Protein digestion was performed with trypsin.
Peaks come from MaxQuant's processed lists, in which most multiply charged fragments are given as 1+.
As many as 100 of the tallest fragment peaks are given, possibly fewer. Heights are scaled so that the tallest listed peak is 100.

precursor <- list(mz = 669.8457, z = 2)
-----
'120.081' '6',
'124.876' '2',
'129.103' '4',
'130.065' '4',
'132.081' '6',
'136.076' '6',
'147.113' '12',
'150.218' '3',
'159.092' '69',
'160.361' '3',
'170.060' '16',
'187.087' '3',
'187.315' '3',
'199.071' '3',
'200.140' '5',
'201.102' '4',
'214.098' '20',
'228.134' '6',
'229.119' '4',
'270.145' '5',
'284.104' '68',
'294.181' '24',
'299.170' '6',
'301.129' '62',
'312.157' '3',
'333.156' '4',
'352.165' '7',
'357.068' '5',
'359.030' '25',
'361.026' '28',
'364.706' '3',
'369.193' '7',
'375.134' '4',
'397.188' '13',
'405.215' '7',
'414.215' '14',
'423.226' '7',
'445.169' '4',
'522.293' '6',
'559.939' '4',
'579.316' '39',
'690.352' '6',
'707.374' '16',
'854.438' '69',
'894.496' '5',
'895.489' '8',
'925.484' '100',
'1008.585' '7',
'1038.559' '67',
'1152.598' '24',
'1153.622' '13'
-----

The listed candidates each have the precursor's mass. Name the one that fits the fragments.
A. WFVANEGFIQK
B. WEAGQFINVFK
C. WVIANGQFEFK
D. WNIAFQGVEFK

Chosen: D (WNIAFQGVEFK). Looking at matched b and y ions, we get 2 for A, 4 for B, 4 for C and 12 for D.

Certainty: very high
What each peak is: [(120.081, "imm. F"), (129.103, "y1-H2O+"), (147.113, "y1+"), (159.092, "imm. W"), (200.140, "int NI-CO"), (228.134, "int NI"), (229.119, "int VE"), (284.104, "b2-NH3+"), (294.181, "y2+"), (299.170, "int NIA"), (301.129, "b2+"), (333.156, "int FQG"), (397.188, "b3-NH3+"), (405.215, "y3-H2O+"), (414.215, "b3+"), (423.226, "y3+"), (522.293, "y4+"), (579.316, "y5+"), (690.352, "y6-NH3+"), (707.374, "y6+"), (854.438, "y7+"), (925.484, "y8+"), (1038.559, "y9+"), (1152.598, "y10+")]